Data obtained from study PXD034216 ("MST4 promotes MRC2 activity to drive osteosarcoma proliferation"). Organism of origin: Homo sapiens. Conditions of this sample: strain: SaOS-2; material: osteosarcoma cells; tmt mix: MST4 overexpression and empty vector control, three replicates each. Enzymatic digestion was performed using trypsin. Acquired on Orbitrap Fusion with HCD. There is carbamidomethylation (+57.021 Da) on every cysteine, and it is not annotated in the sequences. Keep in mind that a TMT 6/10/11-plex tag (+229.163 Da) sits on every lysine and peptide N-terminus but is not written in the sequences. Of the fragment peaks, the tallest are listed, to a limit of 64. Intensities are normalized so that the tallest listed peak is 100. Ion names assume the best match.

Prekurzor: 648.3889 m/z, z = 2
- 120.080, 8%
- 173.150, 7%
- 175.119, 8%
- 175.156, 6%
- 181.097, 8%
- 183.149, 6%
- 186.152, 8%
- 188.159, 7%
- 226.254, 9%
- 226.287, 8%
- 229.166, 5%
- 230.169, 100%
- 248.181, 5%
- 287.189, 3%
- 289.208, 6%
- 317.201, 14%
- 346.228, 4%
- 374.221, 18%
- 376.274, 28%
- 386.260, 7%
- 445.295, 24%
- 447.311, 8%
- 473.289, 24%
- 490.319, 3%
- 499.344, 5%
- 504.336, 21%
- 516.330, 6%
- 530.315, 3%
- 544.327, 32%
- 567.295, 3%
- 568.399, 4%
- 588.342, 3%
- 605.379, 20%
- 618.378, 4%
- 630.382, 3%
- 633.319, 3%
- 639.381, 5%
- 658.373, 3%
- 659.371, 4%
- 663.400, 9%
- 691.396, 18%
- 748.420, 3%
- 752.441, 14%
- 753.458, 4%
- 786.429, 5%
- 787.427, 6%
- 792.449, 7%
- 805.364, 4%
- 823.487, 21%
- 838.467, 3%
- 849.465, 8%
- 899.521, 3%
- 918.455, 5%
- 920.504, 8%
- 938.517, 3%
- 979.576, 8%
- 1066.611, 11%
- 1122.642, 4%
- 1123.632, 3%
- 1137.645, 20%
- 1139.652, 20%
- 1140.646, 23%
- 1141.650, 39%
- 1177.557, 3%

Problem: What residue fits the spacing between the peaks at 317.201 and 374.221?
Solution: They sit 57.020 apart, and that matches glycine (G) (residue mass 57.021).

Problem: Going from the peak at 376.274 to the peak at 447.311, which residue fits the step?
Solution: Difference 71.037, in line with alanine (A) (residue mass 71.037).

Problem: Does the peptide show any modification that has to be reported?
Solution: None to report.

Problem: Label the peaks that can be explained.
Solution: 376.274 y1; 447.311 y2; 504.336 y3; 605.379 y4; 752.441 y5; 823.487 y6; 979.576 y8; 317.201 b1; 374.221 b2; 473.289 b3; 544.327 b4; 691.396 b5; 792.449 b6; 849.465 b7; 920.504 b8; 289.208 a1; 346.228 a2; 445.295 a3; 516.330 a4; 663.400 a5; 639.381 prec-18^2+; 120.080 immonium F; 230.169 tag ion

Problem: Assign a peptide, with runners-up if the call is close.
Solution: SGVAFTGAK
How sure: 99%
Next best: none found

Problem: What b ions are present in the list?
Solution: b1, b2, b3, b4, b5, b6, b7 and b8.

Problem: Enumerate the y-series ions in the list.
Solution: y1, y2, y3, y4, y5, y6 and y8.

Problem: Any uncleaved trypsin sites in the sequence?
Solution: None were missed.

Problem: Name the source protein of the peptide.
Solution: Thymidylate kinase (DTYMK, P23919), residues 101 to 109.